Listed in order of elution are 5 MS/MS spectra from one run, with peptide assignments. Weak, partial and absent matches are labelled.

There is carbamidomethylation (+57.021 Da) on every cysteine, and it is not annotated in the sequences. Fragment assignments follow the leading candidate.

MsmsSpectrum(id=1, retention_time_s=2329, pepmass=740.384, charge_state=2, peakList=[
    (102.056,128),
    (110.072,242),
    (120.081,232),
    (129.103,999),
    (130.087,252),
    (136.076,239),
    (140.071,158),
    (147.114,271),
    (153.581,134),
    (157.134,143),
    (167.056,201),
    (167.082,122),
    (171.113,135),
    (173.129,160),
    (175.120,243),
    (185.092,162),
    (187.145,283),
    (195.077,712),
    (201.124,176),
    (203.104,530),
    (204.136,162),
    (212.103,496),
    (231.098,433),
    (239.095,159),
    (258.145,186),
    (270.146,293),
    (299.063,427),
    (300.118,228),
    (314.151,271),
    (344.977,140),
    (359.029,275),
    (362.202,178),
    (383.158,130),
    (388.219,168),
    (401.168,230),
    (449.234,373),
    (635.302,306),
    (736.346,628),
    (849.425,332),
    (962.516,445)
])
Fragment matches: 147.114 = y1+ +K, 204.136 = y2+ +G, 362.202 = y4+ +GT, 449.234 = y5+ +S, 635.302 = y7+ +GE, 736.346 = y8+ +T, 849.425 = y9+ +I, 962.516 = y10+ +L, 231.098 = b2+ +TE, 129.103 = y1-H2O+, 130.087 = y1-NH3+, 300.118 = b3-H2O+, 401.168 = b4-H2O+, 203.104 = a2+, 102.056 = immonium E
Peptide: TESTVLITGESGTGK
Confidence: 99%
Modifications: none | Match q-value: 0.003 | Protein: Acetoacetate metabolism regulatory protein AtoC (atoC_2, A0A2C9CD11)

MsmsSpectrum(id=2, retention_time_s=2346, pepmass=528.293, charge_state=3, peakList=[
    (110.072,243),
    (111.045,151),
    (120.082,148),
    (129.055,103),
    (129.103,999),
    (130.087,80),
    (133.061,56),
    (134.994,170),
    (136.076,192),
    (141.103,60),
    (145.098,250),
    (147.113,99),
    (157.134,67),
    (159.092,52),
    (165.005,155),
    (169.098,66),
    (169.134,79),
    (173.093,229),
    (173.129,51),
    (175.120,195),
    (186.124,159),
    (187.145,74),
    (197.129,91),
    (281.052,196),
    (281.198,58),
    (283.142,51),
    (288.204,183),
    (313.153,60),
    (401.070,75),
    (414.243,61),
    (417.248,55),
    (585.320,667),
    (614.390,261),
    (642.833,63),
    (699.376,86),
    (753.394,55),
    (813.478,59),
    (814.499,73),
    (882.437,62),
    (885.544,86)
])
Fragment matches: 175.120 = y1+ +R, 288.204 = y2+ +I, 417.248 = y3+ +E, 585.320 = y10++, 642.833 = y11++ +D, 699.376 = y12++ +L, 186.124 = b2+ +GK, 169.098 = b2-NH3+, 281.198 = b3-H2O+, 141.103 = b3-H2O++
Peptide: GKLDPVIGRDDEIR
Confidence: 90%
Modifications: none | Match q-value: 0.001

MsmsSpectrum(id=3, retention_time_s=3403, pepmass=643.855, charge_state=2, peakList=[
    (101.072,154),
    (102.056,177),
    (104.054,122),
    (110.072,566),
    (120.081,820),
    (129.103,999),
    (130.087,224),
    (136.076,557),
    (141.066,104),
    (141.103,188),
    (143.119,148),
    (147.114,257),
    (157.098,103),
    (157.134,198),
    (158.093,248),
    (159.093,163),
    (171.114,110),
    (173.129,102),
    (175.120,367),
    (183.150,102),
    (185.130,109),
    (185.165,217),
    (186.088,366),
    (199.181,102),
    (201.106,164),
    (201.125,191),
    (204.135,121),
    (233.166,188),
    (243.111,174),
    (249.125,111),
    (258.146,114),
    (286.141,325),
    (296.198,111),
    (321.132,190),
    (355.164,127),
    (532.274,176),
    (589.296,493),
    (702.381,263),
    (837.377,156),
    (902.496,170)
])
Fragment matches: 147.114 = y1+ +K, 204.135 = y2+ +G, 532.274 = y6+, 589.296 = y7+ +G, 702.381 = y8+ +I, 902.496 = y10+ +SI, 286.141 = b3+ +GDI, 129.103 = y1-H2O+, 130.087 = y1-NH3+, 258.146 = a3+
Peptide: GDIVSIIGPSGSGK
Confidence: 98%
Modifications: none | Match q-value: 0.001 | Protein: Glutamine transport ATP-binding protein GlnQ (glnQ, A0A2C9CKD4)

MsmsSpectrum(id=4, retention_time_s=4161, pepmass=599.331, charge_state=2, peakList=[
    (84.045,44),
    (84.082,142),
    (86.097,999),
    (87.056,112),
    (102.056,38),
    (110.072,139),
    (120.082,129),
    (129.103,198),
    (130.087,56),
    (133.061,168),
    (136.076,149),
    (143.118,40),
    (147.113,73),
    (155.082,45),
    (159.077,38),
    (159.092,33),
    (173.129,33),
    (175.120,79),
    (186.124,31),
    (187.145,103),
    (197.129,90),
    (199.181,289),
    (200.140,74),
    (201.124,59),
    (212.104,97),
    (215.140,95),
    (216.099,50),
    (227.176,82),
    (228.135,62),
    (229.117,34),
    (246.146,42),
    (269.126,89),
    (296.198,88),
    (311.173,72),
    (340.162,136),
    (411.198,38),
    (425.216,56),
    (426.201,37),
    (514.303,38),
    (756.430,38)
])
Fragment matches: 175.120 = y1+ +R, 514.303 = y4+ +PLE, 756.430 = y6+ +EI, 84.045 = immonium E-H2O, 86.097 = immonium L/I, 102.056 = immonium E
Peptide: GDLGVEIPLER
Confidence: 35%

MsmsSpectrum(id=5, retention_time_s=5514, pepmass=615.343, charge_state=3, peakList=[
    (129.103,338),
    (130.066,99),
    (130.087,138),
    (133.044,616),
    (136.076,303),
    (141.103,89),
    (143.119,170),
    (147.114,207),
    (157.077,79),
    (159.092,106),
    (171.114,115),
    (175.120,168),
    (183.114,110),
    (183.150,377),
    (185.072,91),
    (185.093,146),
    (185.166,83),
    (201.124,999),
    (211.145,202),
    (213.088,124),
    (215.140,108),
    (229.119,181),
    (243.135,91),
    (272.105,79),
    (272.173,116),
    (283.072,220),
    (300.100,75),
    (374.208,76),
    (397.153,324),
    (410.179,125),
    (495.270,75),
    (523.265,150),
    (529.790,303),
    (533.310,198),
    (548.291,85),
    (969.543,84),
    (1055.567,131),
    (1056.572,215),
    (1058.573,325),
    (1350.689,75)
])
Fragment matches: 175.120 = y1+ +R, 548.291 = y4+ +MLE, 1058.573 = y9+, 529.790 = y9++, 1350.689 = y11+ +YE, 171.114 = b2+ +GI, 143.119 = a2+, 374.208 = PIY internal, 136.076 = immonium Y
Peptide: GIIPIYEPGLKDMLER
Confidence: 90%
Modifications: none | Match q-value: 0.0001 | Protein: UDP-glucose 6-dehydrogenase (tuaD, Q1Q302)

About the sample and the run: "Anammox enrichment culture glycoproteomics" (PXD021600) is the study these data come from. Species listed for the study: Candidatus Kuenenia stuttgartensis and Candidatus Brocadia sapporoensis. The study characterises the surface-layer protein glycosylation of anammox bacteria, mainly Ca. Kuenenia stuttgartiensis, using a new untargeted glycoproteomics approach that bins glycan masses from high-resolution shotgun proteomics data. Enrichment culture biomass and a gel-isolated putative surface-layer protein of Ca. Brocadia sapporoensis were analysed. Bead-beating lysis, TCA precipitation, reduction/alkylation, trypsin digestion, HLB desalting, optional ZIC glycopeptide enrichment or in-gel digestion; nanoLC C18 on Q Exactive Plus, DDA top10 (MS2 17K or 140K resolution). Conditions of this sample: material: enrichment culture biomass. Proteins were digested with trypsin. Acquired with HCD fragmentation.